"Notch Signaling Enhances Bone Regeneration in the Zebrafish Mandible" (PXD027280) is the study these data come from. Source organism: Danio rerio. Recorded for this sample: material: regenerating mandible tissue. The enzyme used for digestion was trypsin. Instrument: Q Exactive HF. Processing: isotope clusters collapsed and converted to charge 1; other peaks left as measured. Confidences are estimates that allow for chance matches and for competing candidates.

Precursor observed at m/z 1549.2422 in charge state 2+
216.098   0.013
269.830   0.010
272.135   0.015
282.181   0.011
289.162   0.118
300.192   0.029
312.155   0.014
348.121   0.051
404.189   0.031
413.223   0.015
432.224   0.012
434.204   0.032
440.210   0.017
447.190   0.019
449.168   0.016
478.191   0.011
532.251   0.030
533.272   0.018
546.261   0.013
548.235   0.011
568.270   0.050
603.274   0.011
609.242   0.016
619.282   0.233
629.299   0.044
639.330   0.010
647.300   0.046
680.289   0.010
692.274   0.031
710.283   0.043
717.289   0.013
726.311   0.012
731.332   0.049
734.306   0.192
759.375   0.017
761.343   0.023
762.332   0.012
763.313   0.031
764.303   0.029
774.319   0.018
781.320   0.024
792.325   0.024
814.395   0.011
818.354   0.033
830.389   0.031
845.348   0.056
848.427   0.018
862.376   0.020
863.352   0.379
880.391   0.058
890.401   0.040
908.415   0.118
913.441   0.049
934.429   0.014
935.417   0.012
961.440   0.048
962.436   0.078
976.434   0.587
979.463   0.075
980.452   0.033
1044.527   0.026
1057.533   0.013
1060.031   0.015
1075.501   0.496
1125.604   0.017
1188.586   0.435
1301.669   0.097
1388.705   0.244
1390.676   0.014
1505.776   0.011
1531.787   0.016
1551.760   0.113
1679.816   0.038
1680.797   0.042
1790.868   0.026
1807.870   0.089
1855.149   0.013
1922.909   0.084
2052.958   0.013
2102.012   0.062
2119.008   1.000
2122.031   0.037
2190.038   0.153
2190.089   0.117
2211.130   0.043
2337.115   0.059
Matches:
1) VVTMDTNFAPVDQQYSIIVLEDSQDNR	99%
Chemical formula: C133H209N35O48S; Precursor mass error: -0.4 ppm; Bonds covered: 21 of 26; Precursor neutral mass: 3096.470 Da; Order not shown by the fragments: V1-T3, M4-D5, P10-V11, N26-R27
Annotation:
216.10  internal TN
272.14  y2-NH3
282.18  b3-H2O
289.16  y2
300.19  b3
312.16  internal PVD
348.12  internal TMD
404.19  y3
413.22  b4-H2O
434.20  internal TNFA
447.19  internal VTMD
449.17  internal TMDT
478.19  internal DTNF
532.25  y4
546.26  b5
568.27  internal PVDQQ
619.28  y5
629.30  b6-H2O
647.30  b6
717.29  y6-NH3
731.33  internal PVDQQY
734.31  y6
761.34  b7
845.35  y7-H2O
863.35  y7
890.40  b8-H2O
908.42  b8
961.44  b9-H2O
962.44  b9-NH3
976.43  y8
979.46  b9
1060.03  y18^2
1075.50  y9
1188.59  y10
1301.67  y11
1388.71  y12
1551.76  y13
1679.82  y14
1790.87  y15-NH3
1807.87  y15
1922.91  y16
2102.01  y18-NH3
2119.01  y18
2122.03  b19
2190.09  y19
2337.12  y20